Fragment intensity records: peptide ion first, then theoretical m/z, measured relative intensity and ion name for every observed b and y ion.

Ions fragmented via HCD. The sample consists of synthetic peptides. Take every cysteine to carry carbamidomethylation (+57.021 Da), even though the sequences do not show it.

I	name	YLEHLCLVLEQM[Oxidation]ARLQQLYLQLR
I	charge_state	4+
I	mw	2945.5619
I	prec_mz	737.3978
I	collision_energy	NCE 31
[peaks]
175.1190 ... 16 (y1)
277.1547 ... 4 (b2)
288.2030 ... 4 (y2)
408.6891 ... 12 (b6(2+))
416.2616 ... 15 (y3)
465.2311 ... 12 (b7(2+))
514.7653 ... 5 (b8(2+))
529.3456 ... 37 (y4)
543.2562 ... 8 (b4)
571.3074 ... 4 (b9(2+))
656.3402 ... 17 (b5)
665.9013 ... 13 (y10(2+))
692.4090 ... 71 (y5)
701.4199 ... 39 (y11(2+))
752.3940 ... 5 (b18(3+))
774.9376 ... 44 (y12(2+))
805.4930 ... 23 (y6)
816.3709 ... 43 (b6)
838.9669 ... 59 (y13(2+))
886.9448 ... 5 (b14(2+))
903.4882 ... 66 (y14(2+))
928.5068 ... 100 (y22(3+))
929.4550 ... 81 (b7)
933.5516 ... 17 (y7)
943.4868 ... 3 (b15(2+))
960.0302 ... 70 (y15(2+))
1007.5161 ... 18 (b16(2+))
1028.5233 ... 65 (b8)
1071.5454 ... 21 (b17(2+))
1141.6074 ... 14 (b9)
1174.6942 ... 3 (y9)
1270.6500 ... 5 (b10)

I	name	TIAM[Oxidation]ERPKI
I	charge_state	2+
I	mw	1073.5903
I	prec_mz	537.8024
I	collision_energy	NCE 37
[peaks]
132.1019 ... 3 (y1)
215.1390 ... 42 (b2)
260.1969 ... 5 (y2)
286.1761 ... 8 (b3)
357.2496 ... 9 (y3)
395.2180 ... 7 (y6(2+))
430.7366 ... 17 (y7(2+))
487.2786 ... 3 (y8(2+))
513.3508 ... 14 (y4)
642.3933 ... 26 (y5)
718.3552 ... 5 (b6)
789.4287 ... 19 (y6)
860.4658 ... 100 (y7)

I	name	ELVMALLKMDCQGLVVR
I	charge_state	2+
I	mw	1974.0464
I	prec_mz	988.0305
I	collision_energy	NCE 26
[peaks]
175.1190 ... 26 (y1)
243.1339 ... 5 (b2)
274.1874 ... 7 (y2)
342.2024 ... 20 (b3)
373.2558 ... 15 (y3)
543.3613 ... 7 (y5)
544.2800 ... 44 (b5)
657.3640 ... 65 (b6)
659.8521 ... 6 (y11(2+))
751.9127 ... 20 (y13(2+))
770.4481 ... 32 (b7)
817.4330 ... 41 (y14(2+))
831.4506 ... 32 (y7)
866.9672 ... 22 (y15(2+))
923.5092 ... 6 (y16(2+))
946.4775 ... 32 (y8)
1029.5835 ... 20 (b9)
1077.5179 ... 100 (y9)
1144.6105 ... 22 (b10)
1205.6129 ... 79 (y10)
1318.6970 ... 55 (y11)
1431.7810 ... 20 (y12)
1502.8181 ... 9 (y13)

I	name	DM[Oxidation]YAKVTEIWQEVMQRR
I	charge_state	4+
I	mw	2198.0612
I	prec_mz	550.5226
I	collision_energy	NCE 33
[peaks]
175.1190 ... 38 (y1)
263.0696 ... 14 (b2)
345.1974 ... 10 (y5(2+))
378.1942 ... 8 (y8(3+))
409.7187 ... 10 (y6(2+))
426.1329 ... 8 (b3)
473.7480 ... 43 (y7(2+))
497.1701 ... 6 (b4)
566.7877 ... 100 (y8(2+))
568.3068 ... 11 (y13(3+))
591.9858 ... 11 (y14(3+))
623.3297 ... 44 (y9(2+))
646.3403 ... 32 (y15(3+))
687.8510 ... 31 (y10(2+))
724.3334 ... 6 (b6)
738.3748 ... 46 (y11(2+))
787.9090 ... 27 (y12(2+))
851.9565 ... 12 (y13(2+))
887.4750 ... 6 (y14(2+))
954.4237 ... 9 (b8)